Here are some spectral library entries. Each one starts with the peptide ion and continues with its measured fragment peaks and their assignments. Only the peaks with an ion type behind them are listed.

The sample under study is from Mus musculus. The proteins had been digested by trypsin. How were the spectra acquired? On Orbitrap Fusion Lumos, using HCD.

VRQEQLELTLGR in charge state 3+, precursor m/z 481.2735
102.055	100	Imm-E
175.118	74	y1
345.222	36	y3
446.271	97	y4
490.263	34	b8-17^2
513.275	34	b4
559.354	87	y5
641.335	81	b5
688.397	70	y6
754.417	39	b6
883.462	40	b7
Confidence: firm

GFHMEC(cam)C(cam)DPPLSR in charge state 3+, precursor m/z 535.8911
102.055	10	Imm-E
104.053	6	Imm-M
110.071	21	Imm-H
120.081	11	Imm-F
133.043	27	Imm-C(cam)
175.119	10	y1
201.123	11	LS internal
236.648	7	y4^2
276.065	6	C(cam)D internal
285.173	46	y5^2
324.145	8	b3-18
342.156	22	b3
375.237	6	y3
381.637	10	b6^2
472.288	58	y4
473.192	8	b4
569.340	100	y5
602.239	16	b5
762.267	11	b6
1037.327	9	b8
Confidence: firm

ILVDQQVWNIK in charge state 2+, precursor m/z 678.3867
101.071	14	Imm-Q
129.102	56	y1-18
130.086	15	y1-17
147.113	50	y1
159.091	32	Imm-W
199.180	100	a2
227.174	99	b2
374.239	10	y3
560.318	45	y4
1030.527	35	y8
Confidence: firm